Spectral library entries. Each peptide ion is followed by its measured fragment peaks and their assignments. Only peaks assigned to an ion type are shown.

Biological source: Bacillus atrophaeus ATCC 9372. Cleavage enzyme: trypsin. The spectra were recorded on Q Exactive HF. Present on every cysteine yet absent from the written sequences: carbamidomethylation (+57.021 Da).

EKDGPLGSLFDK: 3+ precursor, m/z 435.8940
102.055 <98> a1
120.080 <528> F immonium
129.102 <347> y1-H2O
130.086 <170> y1-NH3
147.112 <322> y1
240.133 <207> b2-H2O
262.140 <288> y2
409.207 <499> y3
412.178 <501> b4-H2O
509.235 <260> b5-H2O
522.288 <240> y4
609.316 <152> y5
648.327 <116> y6-H2O
666.344 <999> y6
779.418 <145> y7
ID confidence: 99%

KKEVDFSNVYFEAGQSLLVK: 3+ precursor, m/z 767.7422
202.081 <180> internal SN
229.119 <75> internal EV
235.108 <121> internal FS
246.180 <196> y2
249.122 <152> internal FE-CO
263.100 <76> internal DF
277.116 <177> internal FE
283.142 <177> internal YF-CO
301.150 <80> internal SNV
311.139 <123> internal YF
314.208 <74> internal SLL
348.155 <82> internal FEA
359.265 <172> y3
440.178 <82> internal YFE
465.740 <70> b8-H2O++
472.344 <87> y4
474.740 <236> b8++
515.765 <88> b9-NH3++
524.279 <145> b9++
559.377 <193> y5
596.799 <132> b10-H2O++
600.336 <99> b5
605.803 <125> b10++
679.341 <134> b11++
743.865 <125> b12++
744.462 <750> y7
798.468 <144> y8-NH3
815.499 <915> y8
926.525 <103> y9-H2O
927.504 <112> y9-NH3
944.538 <811> y9
948.480 <342> b8
1019.542 <205> a9
1030.516 <119> b9-NH3
1047.552 <538> b9
1091.604 <999> y10
1210.601 <430> b10
1254.661 <512> y11
ID confidence: 99%